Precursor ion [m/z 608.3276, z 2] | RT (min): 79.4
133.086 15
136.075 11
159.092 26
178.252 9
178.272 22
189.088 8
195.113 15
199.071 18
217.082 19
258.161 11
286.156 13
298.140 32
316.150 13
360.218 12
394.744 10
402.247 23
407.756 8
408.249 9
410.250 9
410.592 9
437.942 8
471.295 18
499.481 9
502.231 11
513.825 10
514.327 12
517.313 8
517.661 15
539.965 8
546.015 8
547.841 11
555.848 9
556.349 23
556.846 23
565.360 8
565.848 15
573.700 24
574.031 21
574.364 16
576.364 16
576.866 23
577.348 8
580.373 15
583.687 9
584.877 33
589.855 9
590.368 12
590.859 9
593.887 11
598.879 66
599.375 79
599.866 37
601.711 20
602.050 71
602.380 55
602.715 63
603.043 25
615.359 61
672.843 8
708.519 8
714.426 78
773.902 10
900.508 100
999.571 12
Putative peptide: DTVWVNVGGLR
ID confidence: 99%
Elemental formula: C54H86N16O16
Matched intensity: 29%
Bonds covered: 5 of 10
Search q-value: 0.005
From protein: tRNA (guanine(6)-N(2))-methyltransferase THUMP3 (THUMPD3, Q9BV44)
Species: Homo sapiens
Neutral mass: 1214.641 Da
Ion assignments:
y4 402.247
y6 615.359
y7 714.426
y8 900.508
y9 999.571
b2 217.082
b3 316.150
b4 502.231
b2-H2O 199.071
b3-H2O 298.140
a2 189.088
Imm-W 159.092

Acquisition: Origin (species): Homo sapiens. Was there a digestion step? No, the peptides were measured without protease treatment. Fragmented using HCD.